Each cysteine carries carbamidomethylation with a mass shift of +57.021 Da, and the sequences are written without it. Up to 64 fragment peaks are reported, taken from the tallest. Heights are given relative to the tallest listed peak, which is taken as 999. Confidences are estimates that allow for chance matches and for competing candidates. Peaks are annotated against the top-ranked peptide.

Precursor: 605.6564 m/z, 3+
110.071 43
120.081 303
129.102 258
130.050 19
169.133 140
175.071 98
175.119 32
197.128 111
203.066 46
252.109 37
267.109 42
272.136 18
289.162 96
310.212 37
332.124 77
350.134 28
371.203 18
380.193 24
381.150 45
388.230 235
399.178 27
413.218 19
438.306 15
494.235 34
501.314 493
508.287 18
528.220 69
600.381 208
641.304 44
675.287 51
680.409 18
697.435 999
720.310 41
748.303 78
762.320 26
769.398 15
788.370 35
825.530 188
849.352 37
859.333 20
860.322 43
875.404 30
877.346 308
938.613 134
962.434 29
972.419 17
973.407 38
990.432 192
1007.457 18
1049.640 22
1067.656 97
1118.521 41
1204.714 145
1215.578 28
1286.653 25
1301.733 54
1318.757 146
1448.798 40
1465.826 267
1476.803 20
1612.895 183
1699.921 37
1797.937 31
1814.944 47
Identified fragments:
m/z 175.119: y1
m/z 289.162: y3
m/z 388.230: y4
m/z 501.314: y5
m/z 600.381: y6
m/z 697.435: y7
m/z 825.530: y8
m/z 938.613: y9
m/z 1067.656: y10
m/z 1204.714: y11
m/z 1318.757: y12
m/z 1465.826: y13
m/z 1612.895: y14
m/z 1699.921: y15
m/z 203.066: b2
m/z 350.134: b3
m/z 748.303: b6
m/z 877.346: b7
m/z 990.432: b8
m/z 1118.521: b9
m/z 1215.578: b10
m/z 272.136: y3-17
m/z 371.203: y4-17
m/z 680.409: y7-17
m/z 1049.640: y10-18
m/z 1301.733: y12-17
m/z 1448.798: y13-17
m/z 332.124: b3-18
m/z 859.333: b7-18
m/z 860.322: b7-17
m/z 972.419: b8-18
m/z 973.407: b8-17
m/z 175.071: a2
m/z 720.310: a6
m/z 849.352: a7
m/z 962.434: a8
m/z 1814.944: parent
m/z 169.133: int. PV-28
m/z 197.128: int. PV
m/z 252.109: int. NH
m/z 267.109: int. HE
m/z 310.212: int. PVI
m/z 380.193: int. HEI
m/z 381.150: int. NHE
m/z 399.178: int. FNH
m/z 438.306: int. IKPV
m/z 494.235: int. NHEI
m/z 508.287: int. HEIK
m/z 528.220: int. FNHE
m/z 110.071: immonium H
m/z 120.081: immonium F
Interpretation: DSFFNHEIKPVIVGGR
Reliability: 0.99
Modified residues: none
Calculated monoisotopic mass: 1813.9475 Da
Explained intensity: 90%
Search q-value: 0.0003

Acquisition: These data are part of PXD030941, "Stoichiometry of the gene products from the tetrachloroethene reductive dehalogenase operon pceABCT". enzyme=trypsin. Data were collected on Orbitrap Exploris 480.